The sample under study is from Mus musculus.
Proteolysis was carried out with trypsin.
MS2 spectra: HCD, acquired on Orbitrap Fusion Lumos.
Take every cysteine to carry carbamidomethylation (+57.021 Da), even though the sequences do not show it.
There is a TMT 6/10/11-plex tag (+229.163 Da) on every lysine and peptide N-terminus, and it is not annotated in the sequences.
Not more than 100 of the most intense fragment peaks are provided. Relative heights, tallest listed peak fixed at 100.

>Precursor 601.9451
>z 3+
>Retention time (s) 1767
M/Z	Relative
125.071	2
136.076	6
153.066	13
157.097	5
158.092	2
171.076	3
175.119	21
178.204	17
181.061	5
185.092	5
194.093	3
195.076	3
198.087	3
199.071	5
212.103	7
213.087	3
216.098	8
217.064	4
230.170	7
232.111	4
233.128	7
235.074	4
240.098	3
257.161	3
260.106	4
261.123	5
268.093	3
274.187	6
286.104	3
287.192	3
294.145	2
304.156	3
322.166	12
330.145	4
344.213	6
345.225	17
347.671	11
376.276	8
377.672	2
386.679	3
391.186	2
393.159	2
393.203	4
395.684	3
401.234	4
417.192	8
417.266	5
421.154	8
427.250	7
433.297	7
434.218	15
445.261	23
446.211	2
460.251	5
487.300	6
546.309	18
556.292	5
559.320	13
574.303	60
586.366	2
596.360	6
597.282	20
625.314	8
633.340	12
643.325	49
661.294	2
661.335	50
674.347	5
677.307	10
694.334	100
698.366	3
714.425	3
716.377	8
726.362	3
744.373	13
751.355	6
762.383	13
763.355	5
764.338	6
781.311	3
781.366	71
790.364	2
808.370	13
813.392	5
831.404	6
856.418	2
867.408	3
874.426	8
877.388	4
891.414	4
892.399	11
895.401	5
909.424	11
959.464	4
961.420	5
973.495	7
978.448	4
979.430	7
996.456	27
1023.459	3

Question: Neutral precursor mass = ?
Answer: Evaluating 3 × (m/z − 1.00728) gives 1802.813 Da.

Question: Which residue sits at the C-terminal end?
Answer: Arginine (R)

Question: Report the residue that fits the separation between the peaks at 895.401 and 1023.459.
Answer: Between the peaks lies a gap of 128.058, matching glutamine (Q), for which the residue mass is 128.059.

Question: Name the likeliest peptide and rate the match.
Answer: GGTESM[+15.9949]SQSPYCVR
Certainty: high

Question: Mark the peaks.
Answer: y1 at 175.119; y2 at 274.187; y3 at 434.218; y4 at 597.282; y5 at 694.334; y5++ at 347.671; y6 at 781.366; y6++ at 391.186; y7 at 909.424; y8 at 996.456; b1 at 287.192; b2 at 344.213; b3 at 445.261; b4 at 574.303; b5 at 661.335; b6 at 808.370; b7 at 895.401; b8 at 1023.459; y1-NH3 at 158.092; y2-NH3 at 257.161; y3-NH3 at 417.192; y5-NH3 at 677.307; y6-H2O at 763.355; y6-NH3 at 764.338; y7-H2O at 891.414; y7-NH3 at 892.399; y7-H2O++ at 446.211; y8-H2O at 978.448; y8-NH3 at 979.430; b3-H2O at 427.250; b4-H2O at 556.292; b5-H2O at 643.325; b6-CH4SO at 744.373; b6-H2O at 790.364; b7-CH4SO at 831.404; b7-H2O at 877.388; b8-CH4SO at 959.464; a3 at 417.266; a4 at 546.309; a5 at 633.340; a7 at 867.408; int(SP-CO) at 157.097; int(SP) at 185.092; int(SQ-H2O) at 198.087; int(SQ) at 216.098; int(SM[+15.9949]-H2O) at 217.064; int(CV-CO) at 232.111; int(PY-CO) at 233.128; int(SM[+15.9949]) at 235.074; int(CV) at 260.106; int(PY) at 261.123; int(PYC) at 421.154; Imm-Y at 136.076; tag ion at 230.170

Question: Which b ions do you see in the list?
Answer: b1, b2, b3, b4, b5, b6, b7 and b8.

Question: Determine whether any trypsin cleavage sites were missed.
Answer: Zero missed sites.